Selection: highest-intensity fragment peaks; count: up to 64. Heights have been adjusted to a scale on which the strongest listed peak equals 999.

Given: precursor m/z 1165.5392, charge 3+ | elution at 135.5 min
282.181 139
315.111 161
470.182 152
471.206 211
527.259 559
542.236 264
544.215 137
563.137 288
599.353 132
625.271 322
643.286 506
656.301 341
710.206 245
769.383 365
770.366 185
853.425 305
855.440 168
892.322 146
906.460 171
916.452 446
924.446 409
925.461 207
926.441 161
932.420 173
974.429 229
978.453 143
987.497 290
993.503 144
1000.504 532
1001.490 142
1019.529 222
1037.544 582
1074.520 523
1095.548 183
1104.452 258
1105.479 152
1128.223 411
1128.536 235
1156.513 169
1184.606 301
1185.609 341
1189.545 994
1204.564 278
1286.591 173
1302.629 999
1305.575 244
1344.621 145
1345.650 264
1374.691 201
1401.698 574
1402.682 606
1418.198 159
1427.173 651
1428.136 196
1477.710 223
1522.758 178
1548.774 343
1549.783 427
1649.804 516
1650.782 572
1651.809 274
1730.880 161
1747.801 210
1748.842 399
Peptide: VGPGC[Carbamidomethyl]ATPLALFC[Carbamidomethyl]DDGDVTFVLDSAFLEGGHEK - confident, 99%
Modifications: carbamidomethylation on C5 and carbamidomethylation on C13
Molecular formula: C154H232N38O51S2
Calculated monoisotopic mass: 3493.6170 Da
Explained intensity: 54%
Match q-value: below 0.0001
Precursor neutral mass: 3493.596 Da
Order not fixed by the main ion series: V1-C5, P8-L9, D14-V18, G29-K33
Marked peaks: 282.181 is int(PLA), 315.111 is int(PGC[Carbamidomethyl]), 471.206 is b5, 527.259 is y5, 542.236 is b6, 625.271 is b7-H2O, 643.286 is b7, 656.301 is y6, 769.383 is y7, 853.425 is b9, 906.460 is b10-H2O, 916.452 is y8, 924.446 is b10, 987.497 is y9, 1019.529 is b11-H2O, 1037.544 is b11, 1074.520 is y10, 1184.606 is b12, 1185.609 is b12 M+1, 1189.545 is y11, 1302.629 is y12, 1344.621 is b13, 1401.698 is y13, 1548.774 is y14, 1549.783 is y14 M+1, 1649.804 is y15, 1730.880 is y16-H2O

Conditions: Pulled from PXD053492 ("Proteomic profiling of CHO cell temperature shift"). Organism(s): Cricetulus griseus. Recorded for this sample: strain: CHO-K1 (monoclonal antibody producing); material: cells; medium: SFM-II; treatment: 37 °C (no shift). Digestion protease: trypsin. Acquired on Orbitrap Eclipse with HCD.